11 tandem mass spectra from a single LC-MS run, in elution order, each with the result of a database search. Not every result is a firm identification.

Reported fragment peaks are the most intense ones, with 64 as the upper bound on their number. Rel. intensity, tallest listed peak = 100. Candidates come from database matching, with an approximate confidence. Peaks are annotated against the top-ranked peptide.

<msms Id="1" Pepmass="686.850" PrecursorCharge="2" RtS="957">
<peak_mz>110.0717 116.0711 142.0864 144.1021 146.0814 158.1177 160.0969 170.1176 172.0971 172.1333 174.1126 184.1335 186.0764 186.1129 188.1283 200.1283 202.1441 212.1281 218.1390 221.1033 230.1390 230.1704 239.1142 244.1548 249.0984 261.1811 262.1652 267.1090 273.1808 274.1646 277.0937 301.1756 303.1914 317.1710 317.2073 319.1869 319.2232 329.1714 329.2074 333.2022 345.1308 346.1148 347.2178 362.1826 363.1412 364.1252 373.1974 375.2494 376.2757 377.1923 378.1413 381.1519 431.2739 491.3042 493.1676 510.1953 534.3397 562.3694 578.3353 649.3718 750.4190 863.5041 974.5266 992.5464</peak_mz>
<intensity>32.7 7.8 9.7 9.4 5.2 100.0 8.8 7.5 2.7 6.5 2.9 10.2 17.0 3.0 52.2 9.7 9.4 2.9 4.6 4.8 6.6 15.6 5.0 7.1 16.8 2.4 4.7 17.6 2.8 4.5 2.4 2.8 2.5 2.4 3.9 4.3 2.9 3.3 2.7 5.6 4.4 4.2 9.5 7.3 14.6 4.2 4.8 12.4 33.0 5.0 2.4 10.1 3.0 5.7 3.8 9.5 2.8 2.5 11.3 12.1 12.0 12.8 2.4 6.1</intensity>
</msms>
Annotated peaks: 376.2757 (y1), 491.3042 (y2), 578.3353 (y3), 649.3718 (y4), 750.4190 (y5), 863.5041 (y6), 992.5464 (y7), 381.1519 (b3), 510.1953 (b4), 363.1412 (b3-H2O), 364.1252 (b3-NH3), 493.1676 (b4-NH3), 110.0717 (H immonium), 230.1704 (intact tag)
Top hit: NEHELTASDK[TMT6plex]
ID confidence: near certain
Theoretical neutral mass: 1371.6833 Da
From protein: Titin (Ttn, A2ASS6)
Organism: Mus musculus
Precursor neutral mass: 1371.685 Da
Order not fixed by the main ion series: N1-H3

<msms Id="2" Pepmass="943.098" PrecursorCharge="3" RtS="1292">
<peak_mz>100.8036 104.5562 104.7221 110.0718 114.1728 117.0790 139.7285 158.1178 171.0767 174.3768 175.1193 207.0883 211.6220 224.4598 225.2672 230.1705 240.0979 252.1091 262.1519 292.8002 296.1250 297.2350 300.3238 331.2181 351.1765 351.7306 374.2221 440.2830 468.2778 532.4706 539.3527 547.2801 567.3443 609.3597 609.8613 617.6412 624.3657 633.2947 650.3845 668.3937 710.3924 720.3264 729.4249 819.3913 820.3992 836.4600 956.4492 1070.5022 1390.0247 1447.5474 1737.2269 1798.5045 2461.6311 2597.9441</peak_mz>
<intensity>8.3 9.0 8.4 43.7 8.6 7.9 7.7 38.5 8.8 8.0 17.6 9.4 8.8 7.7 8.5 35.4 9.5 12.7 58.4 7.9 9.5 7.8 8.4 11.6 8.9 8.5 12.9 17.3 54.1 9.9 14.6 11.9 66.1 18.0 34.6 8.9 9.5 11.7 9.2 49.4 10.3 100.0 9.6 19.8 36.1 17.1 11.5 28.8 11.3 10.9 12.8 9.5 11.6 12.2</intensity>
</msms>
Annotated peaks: 175.1193 (y1), 262.1519 (y2), 633.2947 (y6), 720.3264 (y7), 819.3913 (y8), 956.4492 (y9), 1070.5022 (y10), 331.2181 (b1), 468.2778 (b2), 567.3443 (b3), 668.3937 (b4), 650.3845 (b4-H2O), 374.2221 (b5-H2O++), 440.2830 (a2), 539.3527 (a3), 252.1091 (internal-NH), 351.1765 (internal-VNH), 110.0718 (H immonium), 230.1705 (intact tag), 820.3992 (y8 isotope)
Top hit: [TMT6plex]-THVTPM[Oxidation]DEEENEVNHVSGGQESR isolated at M+1
ID confidence: very likely
Also possible: [TMT6plex]-THVTP[Oxidation]MDEEENEVNHVSGGQESR isolated at M+1, long shot; [TMT6plex]-THVTPM[Oxidation]DEEEN[Deamidated]EVNHVSGGQESR, long shot
Theoretical neutral mass: 2825.2725 Da
From protein: WD repeat-containing protein 48 (Wdr48, Q8BH57)
Organism: Mus musculus
Precursor neutral mass: 2826.272 Da (M+1 peak)
Order not fixed by the main ion series: P5-V13, G18-E21

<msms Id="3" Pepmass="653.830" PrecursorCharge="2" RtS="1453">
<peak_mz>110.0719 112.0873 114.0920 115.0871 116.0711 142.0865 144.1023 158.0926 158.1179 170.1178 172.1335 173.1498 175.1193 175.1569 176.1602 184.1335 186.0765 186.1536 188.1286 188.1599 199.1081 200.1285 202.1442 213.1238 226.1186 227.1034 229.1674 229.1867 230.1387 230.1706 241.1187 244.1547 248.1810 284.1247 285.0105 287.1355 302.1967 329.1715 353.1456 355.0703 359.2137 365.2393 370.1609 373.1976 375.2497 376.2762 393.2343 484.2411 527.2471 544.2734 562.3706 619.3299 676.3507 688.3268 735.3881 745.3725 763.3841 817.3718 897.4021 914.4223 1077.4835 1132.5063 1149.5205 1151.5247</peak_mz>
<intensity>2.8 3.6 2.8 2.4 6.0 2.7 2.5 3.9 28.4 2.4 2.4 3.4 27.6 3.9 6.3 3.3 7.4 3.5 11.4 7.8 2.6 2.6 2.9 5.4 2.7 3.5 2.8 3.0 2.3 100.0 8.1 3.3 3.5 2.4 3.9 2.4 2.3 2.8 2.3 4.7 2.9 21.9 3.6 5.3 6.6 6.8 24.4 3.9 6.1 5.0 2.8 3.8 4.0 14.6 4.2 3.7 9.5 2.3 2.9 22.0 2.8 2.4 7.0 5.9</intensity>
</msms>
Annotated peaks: 175.1193 (y1), 544.2734 (y4), 688.3268 (y6), 817.3718 (y7), 914.4223 (y8), 393.2343 (b1), 619.3299 (b3), 676.3507 (b4), 763.3841 (b5), 158.0926 (y1-NH3), 287.1355 (y2-NH3), 527.2471 (y4-NH3), 897.4021 (y8-NH3), 745.3725 (b5-H2O), 365.2393 (a1), 735.3881 (a5), 284.1247 (internal-PEG), 370.1609 (internal-PE[Methyl]E), 112.0873 (R-NH3 immonium), 230.1706 (intact tag)
Top hit: [TMT6plex]-YPEGSPE[Methyl]ER
ID confidence: likely
Also possible: [TMT6plex]-YPEGSPEE[Methyl]R, long shot
From protein: Protein-glutamine gamma-glutamyltransferase 2 (Tgm2, P21981)
Organism: Mus musculus
Precursor neutral mass: 1305.645 Da

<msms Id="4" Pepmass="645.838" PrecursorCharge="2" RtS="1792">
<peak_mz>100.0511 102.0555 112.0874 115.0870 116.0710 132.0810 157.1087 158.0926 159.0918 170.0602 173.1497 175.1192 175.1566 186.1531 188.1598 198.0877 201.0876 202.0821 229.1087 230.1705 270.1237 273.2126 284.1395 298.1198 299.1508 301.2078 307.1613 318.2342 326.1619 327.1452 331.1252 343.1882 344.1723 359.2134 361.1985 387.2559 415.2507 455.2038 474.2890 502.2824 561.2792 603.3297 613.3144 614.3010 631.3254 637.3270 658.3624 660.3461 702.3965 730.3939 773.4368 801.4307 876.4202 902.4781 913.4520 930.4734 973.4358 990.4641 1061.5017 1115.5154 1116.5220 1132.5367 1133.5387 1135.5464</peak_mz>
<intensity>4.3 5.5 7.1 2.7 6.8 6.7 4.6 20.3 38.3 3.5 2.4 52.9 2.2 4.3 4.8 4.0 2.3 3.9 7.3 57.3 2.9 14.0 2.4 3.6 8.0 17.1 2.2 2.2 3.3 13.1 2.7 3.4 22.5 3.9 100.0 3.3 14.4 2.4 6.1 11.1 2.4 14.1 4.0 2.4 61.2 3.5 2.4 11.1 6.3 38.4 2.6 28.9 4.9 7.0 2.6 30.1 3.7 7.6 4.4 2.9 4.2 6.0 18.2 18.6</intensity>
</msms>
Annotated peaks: 175.1192 (y1), 361.1985 (y2), 561.2792 (y4), 660.3461 (y5), 876.4202 (y7), 990.4641 (y8), 301.2078 (b1), 415.2507 (b2), 502.2824 (b3), 631.3254 (b4), 730.3939 (b5), 801.4307 (b6), 930.4734 (b7), 157.1087 (y1-H2O), 158.0926 (y1-NH3), 343.1882 (y2-H2O), 344.1723 (y2-NH3), 973.4358 (y8-NH3), 613.3144 (b4-H2O), 614.3010 (b4-NH3), 913.4520 (b7-NH3), 273.2126 (a1), 387.2559 (a2), 474.2890 (a3), 603.3297 (a4), 702.3965 (a5), 773.4368 (a6), 902.4781 (a7), 637.3270 (p-NH3++), 201.0876 (internal-AQ[Deamidated]), 202.0821 (internal-NS), 331.1252 (internal-NSE), 102.0555 (E immonium), 112.0874 (R-NH3 immonium), 159.0918 (W immonium), 230.1705 (intact tag)
Top hit: [TMT6plex]-ANSEVAQ[Deamidated]WR
ID confidence: near certain
Theoretical neutral mass: 1289.6567 Da
Precursor neutral mass: 1289.661 Da
Order not fixed by the main ion series: none

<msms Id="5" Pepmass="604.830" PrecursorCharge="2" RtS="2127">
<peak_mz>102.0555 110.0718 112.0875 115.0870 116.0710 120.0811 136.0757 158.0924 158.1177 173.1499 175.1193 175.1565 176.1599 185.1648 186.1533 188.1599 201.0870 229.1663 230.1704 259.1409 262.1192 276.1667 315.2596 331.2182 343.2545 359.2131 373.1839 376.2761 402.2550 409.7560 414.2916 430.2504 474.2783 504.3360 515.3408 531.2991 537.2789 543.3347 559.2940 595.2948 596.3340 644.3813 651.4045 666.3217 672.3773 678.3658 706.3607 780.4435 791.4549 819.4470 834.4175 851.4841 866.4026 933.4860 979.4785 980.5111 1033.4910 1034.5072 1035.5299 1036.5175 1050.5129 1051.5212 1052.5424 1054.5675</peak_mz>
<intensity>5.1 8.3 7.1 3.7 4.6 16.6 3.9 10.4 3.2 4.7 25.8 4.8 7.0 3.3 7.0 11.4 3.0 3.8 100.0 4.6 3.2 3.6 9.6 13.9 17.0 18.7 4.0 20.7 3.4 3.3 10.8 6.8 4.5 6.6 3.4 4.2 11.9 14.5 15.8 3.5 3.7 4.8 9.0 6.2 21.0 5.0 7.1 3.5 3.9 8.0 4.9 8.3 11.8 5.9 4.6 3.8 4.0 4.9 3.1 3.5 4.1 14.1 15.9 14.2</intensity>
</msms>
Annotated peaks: 175.1193 (y1), 276.1667 (y2), 537.2789 (y4), 666.3217 (y5), 866.4026 (y7), 343.2545 (b1), 414.2916 (b2), 543.3347 (b3), 672.3773 (b4), 819.4470 (b5), 933.4860 (b6), 158.0924 (y1-NH3), 259.1409 (y2-NH3), 373.1839 (y3-NH3), 315.2596 (a1), 515.3408 (a3), 644.3813 (a4), 791.4549 (a5), 102.0555 (E immonium), 112.0875 (R-NH3 immonium), 120.0811 (F immonium), 230.1704 (intact tag)
Top hit: [TMT6plex]-LAEEFNTR
ID confidence: near certain
Theoretical neutral mass: 1207.6400 Da
From protein: E3 ubiquitin-protein ligase NEDD4 (Nedd4, P46935)
Organism: Mus musculus
Precursor neutral mass: 1207.645 Da
Order not fixed by the main ion series: none

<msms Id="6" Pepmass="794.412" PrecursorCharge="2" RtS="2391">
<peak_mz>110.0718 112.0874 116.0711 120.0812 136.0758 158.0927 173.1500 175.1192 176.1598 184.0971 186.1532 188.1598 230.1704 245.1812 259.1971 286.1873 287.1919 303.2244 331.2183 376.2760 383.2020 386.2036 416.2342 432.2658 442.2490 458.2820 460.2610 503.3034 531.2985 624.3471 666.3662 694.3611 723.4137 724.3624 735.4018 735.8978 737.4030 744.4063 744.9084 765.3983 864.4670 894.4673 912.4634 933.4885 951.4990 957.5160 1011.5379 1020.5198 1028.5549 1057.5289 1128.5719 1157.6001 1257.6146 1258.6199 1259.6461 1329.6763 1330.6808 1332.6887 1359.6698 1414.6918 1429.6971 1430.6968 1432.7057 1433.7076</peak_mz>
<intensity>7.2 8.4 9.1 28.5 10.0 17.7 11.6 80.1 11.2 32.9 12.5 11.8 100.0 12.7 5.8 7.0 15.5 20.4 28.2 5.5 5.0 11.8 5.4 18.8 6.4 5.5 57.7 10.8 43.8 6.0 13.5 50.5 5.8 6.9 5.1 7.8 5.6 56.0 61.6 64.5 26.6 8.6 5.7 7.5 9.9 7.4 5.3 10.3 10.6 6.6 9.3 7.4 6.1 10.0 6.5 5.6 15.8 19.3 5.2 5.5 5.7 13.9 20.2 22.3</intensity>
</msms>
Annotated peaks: 175.1192 (y1), 724.3624 (y5), 894.4673 (y7), 1057.5289 (y8), 1128.5719 (y9), 1257.6146 (y10), 331.2183 (b1), 460.2610 (b2), 531.2985 (b3), 694.3611 (b4), 765.3983 (b5), 864.4670 (b6), 951.4990 (b7), 158.0927 (y1-NH3), 386.2036 (y2-NH3), 442.2490 (b2-H2O), 933.4885 (b7-H2O), 1020.5198 (b8-H2O), 303.2244 (a1), 432.2658 (a2), 503.3034 (a3), 666.3662 (a4), 737.4030 (a5), 112.0874 (R-NH3 immonium), 120.0812 (F immonium), 136.0758 (Y immonium), 230.1704 (intact tag)
Top hit: [TMT6plex]-TEAYAVSSFK[Succinyl]R
ID confidence: very likely
Theoretical neutral mass: 1586.8143 Da
From protein: Titin (Ttn, A2ASS6)
Organism: Mus musculus
Precursor neutral mass: 1586.809 Da
Order not fixed by the main ion series: S8-K10

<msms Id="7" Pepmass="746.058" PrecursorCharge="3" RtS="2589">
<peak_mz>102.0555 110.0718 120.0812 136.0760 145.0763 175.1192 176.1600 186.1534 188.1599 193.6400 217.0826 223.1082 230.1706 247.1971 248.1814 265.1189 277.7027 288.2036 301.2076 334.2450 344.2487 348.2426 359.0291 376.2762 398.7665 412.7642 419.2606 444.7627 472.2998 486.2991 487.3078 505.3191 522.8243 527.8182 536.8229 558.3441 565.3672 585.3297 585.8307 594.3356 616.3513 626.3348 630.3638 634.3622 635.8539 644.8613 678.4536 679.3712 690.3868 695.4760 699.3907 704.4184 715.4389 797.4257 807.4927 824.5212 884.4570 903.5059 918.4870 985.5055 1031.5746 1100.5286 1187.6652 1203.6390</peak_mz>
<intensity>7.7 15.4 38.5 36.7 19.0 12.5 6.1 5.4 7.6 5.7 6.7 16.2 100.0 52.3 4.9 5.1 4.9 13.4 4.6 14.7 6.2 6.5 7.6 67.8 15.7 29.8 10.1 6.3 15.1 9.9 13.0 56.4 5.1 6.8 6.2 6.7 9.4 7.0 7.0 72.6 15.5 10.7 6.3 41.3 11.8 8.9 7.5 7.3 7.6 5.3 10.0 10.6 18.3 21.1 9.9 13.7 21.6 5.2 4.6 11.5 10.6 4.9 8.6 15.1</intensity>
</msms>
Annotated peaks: 376.2762 (y1), 505.3191 (y2), 634.3622 (y3), 797.4257 (y4), 884.4570 (y5), 985.5055 (y6), 1100.5286 (y7), 193.6400 (b1++), 444.7627 (b5++), 626.3348 (b8++), 487.3078 (y2-H2O), 616.3513 (y3-H2O), 695.4760 (b4-CH4SO), 824.5212 (b5-CH4SO), 1187.6652 (b8-CH4SO), 102.0555 (E immonium), 120.0812 (F immonium), 136.0760 (Y immonium), 230.1706 (intact tag)
Top hit: [TMT6plex]-RM[Oxidation]LLEFTDTSYEEK[TMT6plex]
ID confidence: near certain
Theoretical neutral mass: 2235.1499 Da
From protein: Glutathione S-transferase Mu 5 (Gstm5, P48774)
Organism: Mus musculus
Precursor neutral mass: 2235.152 Da
Order not fixed by the main ion series: M2-E5, F6-T7

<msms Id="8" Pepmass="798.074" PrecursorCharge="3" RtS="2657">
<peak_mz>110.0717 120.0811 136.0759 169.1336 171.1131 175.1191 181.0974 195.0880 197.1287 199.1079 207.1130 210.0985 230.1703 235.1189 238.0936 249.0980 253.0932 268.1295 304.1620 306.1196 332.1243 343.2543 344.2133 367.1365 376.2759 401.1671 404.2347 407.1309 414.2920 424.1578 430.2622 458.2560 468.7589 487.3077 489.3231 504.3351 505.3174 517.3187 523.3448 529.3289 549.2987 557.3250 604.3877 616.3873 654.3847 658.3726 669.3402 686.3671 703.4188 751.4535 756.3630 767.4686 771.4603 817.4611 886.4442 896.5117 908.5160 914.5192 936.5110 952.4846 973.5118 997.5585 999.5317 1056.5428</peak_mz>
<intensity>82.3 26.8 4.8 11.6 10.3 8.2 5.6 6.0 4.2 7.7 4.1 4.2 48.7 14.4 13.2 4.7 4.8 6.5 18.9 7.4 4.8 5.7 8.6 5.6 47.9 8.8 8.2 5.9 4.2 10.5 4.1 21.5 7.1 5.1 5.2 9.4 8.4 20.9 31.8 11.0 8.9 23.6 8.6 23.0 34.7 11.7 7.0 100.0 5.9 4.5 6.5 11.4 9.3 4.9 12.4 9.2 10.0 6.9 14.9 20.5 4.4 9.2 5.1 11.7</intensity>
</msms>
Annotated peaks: 376.2759 (y1), 523.3448 (y2), 654.3847 (y3), 767.4686 (y4), 896.5117 (y5), 1056.5428 (y6), 344.2133 (b1), 458.2560 (b2), 557.3250 (b3), 686.3671 (b4), 936.5110 (b6), 468.7589 (b6++), 669.3402 (b4-NH3), 430.2622 (a2), 529.3289 (a3), 658.3726 (a4), 908.5160 (a6), 171.1131 (internal-PT-CO), 181.0974 (internal-PT-H2O), 199.1079 (internal-PT), 235.1189 (internal-HP), 401.1671 (internal-PTSN[Deamidated]), 110.0717 (H immonium), 120.0811 (F immonium), 230.1703 (intact tag)
Top hit: [TMT6plex]-NNVEIHPTSN[Deamidated]C[Carbamidomethyl]EIMFK[TMT6plex]
ID confidence: very likely
Theoretical neutral mass: 2391.1968 Da
From protein: Titin (Ttn, A2ASS6)
Organism: Mus musculus
Precursor neutral mass: 2391.200 Da
Order not fixed by the main ion series: I5-H6, P7-N10

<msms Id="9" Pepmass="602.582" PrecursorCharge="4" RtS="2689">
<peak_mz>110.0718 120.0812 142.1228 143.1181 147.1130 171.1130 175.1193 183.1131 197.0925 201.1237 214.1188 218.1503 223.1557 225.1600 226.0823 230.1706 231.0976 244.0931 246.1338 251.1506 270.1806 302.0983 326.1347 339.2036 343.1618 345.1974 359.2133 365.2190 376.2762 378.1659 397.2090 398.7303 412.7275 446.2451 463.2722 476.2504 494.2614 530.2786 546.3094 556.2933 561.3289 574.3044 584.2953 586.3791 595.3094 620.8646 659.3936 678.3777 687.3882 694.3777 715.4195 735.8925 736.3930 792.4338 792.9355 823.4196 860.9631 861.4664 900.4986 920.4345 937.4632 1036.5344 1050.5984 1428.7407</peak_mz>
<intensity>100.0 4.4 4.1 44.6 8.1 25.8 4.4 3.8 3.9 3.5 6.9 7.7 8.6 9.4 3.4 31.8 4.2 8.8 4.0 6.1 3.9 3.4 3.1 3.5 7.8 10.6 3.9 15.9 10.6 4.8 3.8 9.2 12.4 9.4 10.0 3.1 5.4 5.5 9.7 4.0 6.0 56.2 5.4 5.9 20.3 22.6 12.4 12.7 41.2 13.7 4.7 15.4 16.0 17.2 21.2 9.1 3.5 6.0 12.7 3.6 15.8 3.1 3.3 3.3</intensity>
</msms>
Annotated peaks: 376.2762 (y1), 586.3791 (y3), 715.4195 (y4), 900.4986 (y6), 620.8646 (y9++), 678.3777 (y10++), 735.8925 (y11++), 792.4338 (y12++), 860.9631 (y13++), 345.1974 (b1), 446.2451 (b2), 574.3044 (b3), 687.3882 (b4), 412.7275 (b5++), 584.2953 (b8++), 556.2933 (b3-H2O), 546.3094 (a3), 659.3936 (a4), 223.1557 (internal-LH-CO), 251.1506 (internal-LH), 302.0983 (internal-DDA), 110.0718 (H immonium), 230.1706 (intact tag), 736.3930 (y11++ isotope), 792.9355 (y12++ isotope), 861.4664 (y13++ isotope)
Top hit: [TMT6plex]-DTQLHLDDALRGQED[Dehydrated]LK[TMT6plex]
ID confidence: very likely
Theoretical neutral mass: 2406.2909 Da
Precursor neutral mass: 2406.299 Da
Order not fixed by the main ion series: A9-R11, G12-Q13, D15-L16

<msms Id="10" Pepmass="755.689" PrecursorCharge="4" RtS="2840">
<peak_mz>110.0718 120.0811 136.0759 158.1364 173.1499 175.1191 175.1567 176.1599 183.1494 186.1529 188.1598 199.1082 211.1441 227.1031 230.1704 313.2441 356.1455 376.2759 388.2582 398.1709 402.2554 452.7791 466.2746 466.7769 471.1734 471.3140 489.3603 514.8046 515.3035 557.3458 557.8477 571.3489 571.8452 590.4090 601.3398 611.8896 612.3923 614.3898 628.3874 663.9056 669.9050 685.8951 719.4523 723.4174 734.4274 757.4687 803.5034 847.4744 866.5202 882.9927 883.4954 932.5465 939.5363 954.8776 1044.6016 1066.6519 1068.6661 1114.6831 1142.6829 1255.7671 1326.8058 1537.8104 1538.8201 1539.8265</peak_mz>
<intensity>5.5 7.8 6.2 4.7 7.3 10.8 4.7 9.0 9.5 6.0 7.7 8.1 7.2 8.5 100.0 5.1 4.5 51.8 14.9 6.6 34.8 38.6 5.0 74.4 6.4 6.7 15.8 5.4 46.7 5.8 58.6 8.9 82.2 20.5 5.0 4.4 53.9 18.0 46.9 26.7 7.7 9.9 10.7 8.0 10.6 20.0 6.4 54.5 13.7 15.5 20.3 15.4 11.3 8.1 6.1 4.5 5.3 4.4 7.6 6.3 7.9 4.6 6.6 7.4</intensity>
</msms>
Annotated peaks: 376.2759 (y1), 489.3603 (y2), 590.4090 (y3), 719.4523 (y4), 866.5202 (y5), 612.3923 (y6++), 669.9050 (y7++), 734.4274 (y8++), 847.4744 (y10++), 882.9927 (y11++), 939.5363 (y12++), 1044.6016 (y14++), 803.5034 (b3), 402.2554 (b3++), 932.5465 (b4), 466.7769 (b4++), 515.3035 (b5++), 1142.6829 (b6), 571.8452 (b6++), 1255.7671 (b7), 628.3874 (b7++), 1326.8058 (b8), 663.9056 (b8++), 1114.6831 (a6), 183.1494 (internal-PL-CO), 199.1082 (internal-EP-CO), 211.1441 (internal-PL), 227.1031 (internal-EP), 356.1455 (internal-EEP), 471.1734 (internal-PEEN[Deamidated]), 120.0811 (F immonium), 230.1704 (intact tag), 883.4954 (y11++ isotope)
Top hit: [TMT6plex]-SK[TMT6plex]EEPLLAPEEN[Deamidated]K[TMT6plex]FETLK[TMT6plex]
ID confidence: near certain
Theoretical neutral mass: 3018.7300 Da
From protein: Protein phosphatase 1 regulatory subunit 3A (Ppp1r3a, Q99MR9)
Organism: Mus musculus
Precursor neutral mass: 3018.727 Da
Order not fixed by the main ion series: S1-E3, P9-E10

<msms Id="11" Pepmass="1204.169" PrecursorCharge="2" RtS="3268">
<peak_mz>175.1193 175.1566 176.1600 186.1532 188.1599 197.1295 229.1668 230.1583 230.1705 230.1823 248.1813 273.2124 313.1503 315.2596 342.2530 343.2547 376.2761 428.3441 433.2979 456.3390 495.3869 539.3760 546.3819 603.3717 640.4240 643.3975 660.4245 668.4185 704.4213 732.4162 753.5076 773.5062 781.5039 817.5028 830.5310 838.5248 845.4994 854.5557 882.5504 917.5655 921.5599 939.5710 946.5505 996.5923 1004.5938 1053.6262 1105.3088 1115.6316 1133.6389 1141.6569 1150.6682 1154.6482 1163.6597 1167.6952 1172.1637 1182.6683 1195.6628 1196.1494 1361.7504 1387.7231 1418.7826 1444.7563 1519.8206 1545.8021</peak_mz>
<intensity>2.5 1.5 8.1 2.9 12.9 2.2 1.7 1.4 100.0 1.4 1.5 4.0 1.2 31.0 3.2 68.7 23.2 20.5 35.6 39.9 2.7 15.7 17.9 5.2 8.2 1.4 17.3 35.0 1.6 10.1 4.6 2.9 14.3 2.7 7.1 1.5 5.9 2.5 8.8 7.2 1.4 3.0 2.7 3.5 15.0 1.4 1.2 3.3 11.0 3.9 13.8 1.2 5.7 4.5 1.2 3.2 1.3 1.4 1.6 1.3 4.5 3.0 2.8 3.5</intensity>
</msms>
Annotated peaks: 376.2761 (y1), 433.2979 (y2), 546.3819 (y3), 660.4245 (y4), 773.5062 (y5), 830.5310 (y6), 917.5655 (y7), 1004.5938 (y8), 1133.6389 (y9), 343.2547 (b1), 456.3390 (b2), 603.3717 (b3), 732.4162 (b4), 845.4994 (b5), 946.5505 (b6), 643.3975 (y4-NH3), 1115.6316 (y9-H2O), 539.3760 (b3-CH4SO), 668.4185 (b4-CH4SO), 781.5039 (b5-CH4SO), 882.5504 (b6-CH4SO), 939.5710 (b7-CH4SO), 996.5923 (b8-CH4SO), 315.2596 (a1), 428.3441 (a2), 704.4213 (a4), 817.5028 (a5), 230.1705 (intact tag)
Top hit: [TMT6plex]-LIM[Oxidation]ELTGGGRESSGLNLGK[TMT6plex] isolated at M+1
ID confidence: very likely
Theoretical neutral mass: 2405.3354 Da
From protein: Myozenin-1 (Myoz1, Q9JK37)
Organism: Mus musculus
Precursor neutral mass: 2406.323 Da (M+1 peak)
Order not fixed by the main ion series: G7-R10

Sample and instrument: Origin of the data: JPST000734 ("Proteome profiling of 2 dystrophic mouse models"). Species sampled: Mus musculus. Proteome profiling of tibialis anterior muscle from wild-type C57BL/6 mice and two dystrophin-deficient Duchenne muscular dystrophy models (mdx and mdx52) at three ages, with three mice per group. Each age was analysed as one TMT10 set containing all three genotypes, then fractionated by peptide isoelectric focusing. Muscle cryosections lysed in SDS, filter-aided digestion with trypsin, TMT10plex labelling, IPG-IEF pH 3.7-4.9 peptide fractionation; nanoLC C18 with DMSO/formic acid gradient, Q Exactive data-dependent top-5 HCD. The sample: strain: C57BL/6 background; material: tibialis anterior muscle; health: mixed: healthy and Duchenne muscular dystrophy models; multiplexed genotypes: wild type, mdx, mdx52 (3 mice each); fraction: IEF fraction 49. The protease here was trypsin. Recorded with HCD fragmentation (instrument: Q Exactive).